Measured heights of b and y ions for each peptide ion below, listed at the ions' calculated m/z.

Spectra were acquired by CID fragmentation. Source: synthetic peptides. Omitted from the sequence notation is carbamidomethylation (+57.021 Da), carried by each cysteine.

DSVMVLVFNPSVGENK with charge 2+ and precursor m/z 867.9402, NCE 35
261.1557	5	y2
302.1347	3	b3
390.1983	2	y3
433.1751	5	b4
447.2198	34	y4
532.2435	13	b5
546.2882	12	y5
602.3220	2	y11(2+)
633.3203	4	y6
645.3276	31	b6
717.3765	5	y13(2+)
730.3730	80	y7
744.3961	50	b7
766.9107	2	y14(2+)
810.4267	1	y15(2+)
844.4159	95	y8
891.4645	25	b8
991.4843	100	y9
1005.5074	39	b9
1090.5527	49	y10
1102.5602	2	b10
1189.5922	7	b11
1203.6368	39	y11
1288.6606	25	b12
1302.7052	7	y12
1345.6820	3	b13
1433.7457	1	y13
1474.7246	12	b14
1588.7676	4	b15

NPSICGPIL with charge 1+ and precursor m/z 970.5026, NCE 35
342.2387	10	y3
399.2602	8	y4
412.2191	2	b4
559.2908	97	y5
572.2497	22	b5
629.2712	20	b6
672.3749	23	y6
726.3239	6	b7
759.4069	17	y7
839.4080	100	b8
856.4597	61	y8

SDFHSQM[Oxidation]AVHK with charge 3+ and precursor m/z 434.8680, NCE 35
147.1128	7	y1
203.0663	20	b2
227.6423	3	y4(2+)
244.1004	3	b4(2+)
284.1717	4	y2
287.6164	4	b5(2+)
301.1600	4	y5(2+)
350.1347	6	b3
351.6457	3	b6(2+)
365.1892	4	y6(2+)
383.2401	12	y3
408.7053	28	y7(2+)
425.1634	69	b7(2+)
454.2773	13	y4
460.6820	5	b8(2+)
477.2347	19	y8(2+)
487.1936	10	b4
510.2162	4	b9(2+)
550.7689	100	y9(2+)
574.2256	4	b5
578.7457	18	b10(2+)
601.3126	13	y5
608.2824	27	y10(2+)
702.2842	4	b6
729.3712	2	y6
816.4033	4	y7
1019.4251	1	b9

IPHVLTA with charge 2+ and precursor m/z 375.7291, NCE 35
191.1026	59	y2
211.1441	4	b2
280.6814	3	b5(2+)
304.1867	11	y3
319.1870	3	y6(2+)
331.2052	34	b6(2+)
348.2030	8	b3
403.2551	7	y4
447.2714	19	b4
540.3140	3	y5
560.3555	100	b5
637.3668	30	y6
661.4032	54	b6

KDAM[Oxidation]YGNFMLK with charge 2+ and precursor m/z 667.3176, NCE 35
244.1292	20	b2
260.1969	13	y2
315.1663	7	b3
391.2374	7	y3
398.6683	13	b7(2+)
538.3058	7	y4
652.3487	7	y5
709.3702	27	y6
872.4335	27	y7
943.3978	20	b8
1019.4689	27	y8
1074.4384	40	b9
1090.5060	53	y9
1187.5223	40	b10
1205.5330	100	y10

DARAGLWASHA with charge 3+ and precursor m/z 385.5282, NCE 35
187.0713	19	b2
193.0951	4	y4(2+)
227.1139	34	y2
236.1192	2	b5(2+)
286.1348	93	y5(2+)
292.6612	44	b6(2+)
314.1459	39	y3
342.6768	4	y6(2+)
343.1725	10	b3
414.2096	4	b4
421.2194	25	b8(2+)
464.7354	3	b9(2+)
471.2310	15	b5
484.7567	11	y9(2+)
520.2752	3	y10(2+)
533.2649	6	b10(2+)
571.2623	48	y5
584.3151	100	b6
770.3944	4	b7

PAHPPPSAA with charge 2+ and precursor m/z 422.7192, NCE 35
161.0921	4	y2
248.1241	4	y3
299.1608	3	b6(2+)
306.1561	4	b3
338.6743	2	y7(2+)
342.6768	27	b7(2+)
345.1768	58	y4
374.1928	19	y8(2+)
378.1954	88	b8(2+)
403.2088	88	b4
442.2296	100	y5
500.2616	5	b5
539.2824	10	y6
684.3464	4	b7
747.3784	16	y8
755.3835	7	b8

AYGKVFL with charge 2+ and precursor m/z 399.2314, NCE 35
132.1019	2	y1
235.1077	30	b2
279.1703	2	y2
292.1292	1	b3
363.7129	6	y6(2+)
506.3337	2	y4
519.2925	2	b5
563.3552	100	y5
666.3610	9	b6
726.4185	4	y6

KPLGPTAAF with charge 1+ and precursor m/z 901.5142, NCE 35
308.1605	2	y3
339.2391	4	b3
396.2605	13	b4
493.3133	18	b5
506.2609	17	y5
563.2824	63	y6
594.3610	9	b6
665.3981	67	b7
676.3665	31	y7
736.4352	100	b8
773.4192	79	y8